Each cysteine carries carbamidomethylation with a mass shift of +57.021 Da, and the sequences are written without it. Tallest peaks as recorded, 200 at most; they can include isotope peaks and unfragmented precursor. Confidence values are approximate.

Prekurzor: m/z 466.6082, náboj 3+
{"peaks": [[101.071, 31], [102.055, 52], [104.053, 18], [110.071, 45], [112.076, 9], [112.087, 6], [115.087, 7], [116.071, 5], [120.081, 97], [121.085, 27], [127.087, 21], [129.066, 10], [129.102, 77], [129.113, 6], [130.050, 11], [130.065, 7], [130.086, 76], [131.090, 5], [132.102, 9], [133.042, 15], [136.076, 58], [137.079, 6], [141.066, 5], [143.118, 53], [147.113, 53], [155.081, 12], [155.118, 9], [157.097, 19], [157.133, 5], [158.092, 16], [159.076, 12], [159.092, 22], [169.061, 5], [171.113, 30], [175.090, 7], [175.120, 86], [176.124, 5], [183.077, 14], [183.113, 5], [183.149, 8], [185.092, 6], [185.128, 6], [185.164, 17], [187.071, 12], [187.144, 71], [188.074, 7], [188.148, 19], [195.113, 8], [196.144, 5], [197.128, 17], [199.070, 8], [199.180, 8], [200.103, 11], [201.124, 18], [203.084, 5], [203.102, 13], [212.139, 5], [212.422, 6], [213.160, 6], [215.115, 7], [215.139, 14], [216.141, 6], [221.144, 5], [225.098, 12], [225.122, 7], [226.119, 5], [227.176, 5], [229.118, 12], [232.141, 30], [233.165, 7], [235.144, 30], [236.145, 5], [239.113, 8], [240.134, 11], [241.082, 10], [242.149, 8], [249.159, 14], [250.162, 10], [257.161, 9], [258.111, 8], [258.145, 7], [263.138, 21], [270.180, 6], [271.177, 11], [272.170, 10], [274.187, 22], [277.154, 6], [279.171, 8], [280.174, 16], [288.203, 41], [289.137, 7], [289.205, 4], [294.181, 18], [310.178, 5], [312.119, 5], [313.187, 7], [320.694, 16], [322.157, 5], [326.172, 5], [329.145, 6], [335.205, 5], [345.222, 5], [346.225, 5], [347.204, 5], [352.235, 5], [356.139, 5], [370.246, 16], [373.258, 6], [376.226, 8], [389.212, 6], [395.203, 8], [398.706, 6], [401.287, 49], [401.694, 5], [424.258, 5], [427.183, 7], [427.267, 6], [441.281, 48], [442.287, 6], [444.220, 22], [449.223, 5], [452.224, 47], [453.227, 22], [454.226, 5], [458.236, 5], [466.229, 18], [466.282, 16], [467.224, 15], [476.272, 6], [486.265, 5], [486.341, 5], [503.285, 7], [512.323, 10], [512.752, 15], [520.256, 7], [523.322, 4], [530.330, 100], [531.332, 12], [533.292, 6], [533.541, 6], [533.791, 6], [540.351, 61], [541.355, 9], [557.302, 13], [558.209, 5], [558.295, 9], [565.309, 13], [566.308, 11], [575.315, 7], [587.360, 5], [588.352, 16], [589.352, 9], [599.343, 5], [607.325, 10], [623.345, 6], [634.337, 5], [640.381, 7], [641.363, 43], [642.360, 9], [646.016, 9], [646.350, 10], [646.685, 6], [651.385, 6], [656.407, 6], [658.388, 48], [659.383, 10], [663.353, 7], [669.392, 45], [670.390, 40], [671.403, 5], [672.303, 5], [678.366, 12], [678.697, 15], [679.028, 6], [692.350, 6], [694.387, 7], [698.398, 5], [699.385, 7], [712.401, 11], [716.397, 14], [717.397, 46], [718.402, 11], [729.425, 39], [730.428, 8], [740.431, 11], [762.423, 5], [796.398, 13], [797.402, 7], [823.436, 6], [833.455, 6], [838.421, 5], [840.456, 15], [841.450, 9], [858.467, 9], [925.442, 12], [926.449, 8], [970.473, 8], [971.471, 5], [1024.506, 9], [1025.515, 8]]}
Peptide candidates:
1. KQIAVEAQEILR (prob. 99%)
Calculated monoisotopic mass: 1396.8038 Da | Precursor mass error: -0.7 ppm | Backbone bonds with an ion: 10 of 11 | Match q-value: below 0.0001 | From protein: Flotillin-2 (Flot2, Q60634) | Precursor neutral mass: 1396.803 Da
Fragment matches:
mz,ion
101.071,immonium Q
102.055,immonium E
112.087,immonium R-NH3
120.081,b2-H2O++
129.113,immonium R
158.092,y1-NH3
175.120,y1
176.124,y1 M+1
212.139,b4-H2O++
221.144,b4++
240.134,b2-NH3
257.161,b2
271.177,y2-NH3
288.203,y2
289.205,y2 M+1
313.187,internal QIA
320.694,y5-H2O++
329.145,internal EAQ
352.235,b3-H2O
370.246,b3
401.287,y3
424.258,b4-NH3
441.281,b4
442.287,b4 M+1
512.323,y4-H2O
523.322,b5-NH3
530.330,y4
531.332,y4 M+1
540.351,b5
541.355,b5 M+1
640.381,y5-H2O
641.363,y5-NH3
642.360,y5-NH3 M+1
651.385,b6-H2O
658.388,y5
669.392,b6
670.390,b6 M+1
712.401,y6-NH3
729.425,y6
730.428,y6 M+1
740.431,b7
840.456,y7-H2O
858.467,y7

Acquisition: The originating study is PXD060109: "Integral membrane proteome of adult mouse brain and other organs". The sample was prepared from Mus musculus. Sample details: genotype: wild type; material: forebrain; extract: integral membrane fraction (carbonate-extracted); time: adult. Digested with trypsin.